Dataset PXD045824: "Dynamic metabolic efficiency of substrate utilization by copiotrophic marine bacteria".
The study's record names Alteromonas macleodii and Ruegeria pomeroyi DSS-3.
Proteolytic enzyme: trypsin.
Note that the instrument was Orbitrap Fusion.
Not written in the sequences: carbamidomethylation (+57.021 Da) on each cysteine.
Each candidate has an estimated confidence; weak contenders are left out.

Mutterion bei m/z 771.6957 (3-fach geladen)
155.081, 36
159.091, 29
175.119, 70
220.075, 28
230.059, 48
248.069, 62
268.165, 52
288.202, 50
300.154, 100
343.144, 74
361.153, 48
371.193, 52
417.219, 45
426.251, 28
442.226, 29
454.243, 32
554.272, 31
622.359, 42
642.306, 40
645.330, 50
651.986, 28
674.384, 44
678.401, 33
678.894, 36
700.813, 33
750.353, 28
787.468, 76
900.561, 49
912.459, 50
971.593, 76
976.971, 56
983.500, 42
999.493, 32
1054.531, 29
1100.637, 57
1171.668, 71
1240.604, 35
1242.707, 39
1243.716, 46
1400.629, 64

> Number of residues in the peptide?
Peptide length = 22 residues.

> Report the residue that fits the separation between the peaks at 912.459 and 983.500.
gap=71.041; residue=alanine (A); residue mass=71.037

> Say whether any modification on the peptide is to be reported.
Modifications to report: none.

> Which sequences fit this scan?
CSLPGLWVCGEAASTGLHGANR [90%]

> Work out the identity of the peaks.
175.119  y1
417.219  y4
912.459  y9
983.500  y10
1054.531  y11
1240.604  y13
1400.629  y14
700.813  y14 2+
750.353  y15 2+
976.971  y19 2+
248.069  b2
361.153  b3
230.059  b2-H2O
343.144  b3-H2O
220.075  a2
155.081  internal-PG
268.165  internal-LPG
454.243  internal-PGLW
159.091  imm W

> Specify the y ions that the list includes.
y1, y4, y9, y10, y11, y13, y14, y15 and y19.

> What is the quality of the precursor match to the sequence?
Since the calculated m/z is 771.7003, the error works out to -5.9 ppm.

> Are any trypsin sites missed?
None present.